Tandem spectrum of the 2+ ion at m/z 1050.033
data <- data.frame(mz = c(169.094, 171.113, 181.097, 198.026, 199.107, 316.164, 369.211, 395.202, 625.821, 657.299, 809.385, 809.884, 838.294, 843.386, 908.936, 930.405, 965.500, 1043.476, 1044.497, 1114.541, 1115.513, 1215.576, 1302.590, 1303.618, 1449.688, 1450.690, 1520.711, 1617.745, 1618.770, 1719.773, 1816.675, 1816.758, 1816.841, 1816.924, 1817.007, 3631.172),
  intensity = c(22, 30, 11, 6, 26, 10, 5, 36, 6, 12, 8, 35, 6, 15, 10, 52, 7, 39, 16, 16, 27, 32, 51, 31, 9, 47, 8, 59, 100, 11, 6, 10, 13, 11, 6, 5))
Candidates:
  LGIPTPAFSTALSWFDGYR (secure, 99%)
Modified residues: none; Formula: C100H143N23O27; Theoretical neutral mass: 2098.0524 Da; Intensity explained: 53%; Cleavages seen: 12 of 18; Taxon: Sordaria macrospora; Precursor neutral mass: 2098.051 Da; Cleavage: one end was not made by the enzyme
Labelled peaks: {"171.113": "b(2)+", "181.097": "internal PT-H2O", "199.107": "internal PT", "316.164": "internal PAF", "369.211": "internal GIPT", "395.202": "y(3)+", "657.299": "y(5)+", "809.385": "y(14)++", "843.386": "y(6)+", "930.405": "y(7)+", "1043.476": "y(8)+", "1114.541": "y(9)+", "1215.576": "y(10)+", "1302.590": "y(11)+", "1449.688": "y(12)+", "1520.711": "y(13)+", "1617.745": "y(14)+"}

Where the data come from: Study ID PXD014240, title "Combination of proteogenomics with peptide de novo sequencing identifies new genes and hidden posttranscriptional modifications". The biological material was derived from Sordaria macrospora. The sample: strain: R19027 (wild type); genotype: wild type; genome: PRJNA391581; material: mycelium; time: 7 days; medium: BMM liquid medium; method: trypsin digestion, pH 8. The proteins underwent trypsin digestion.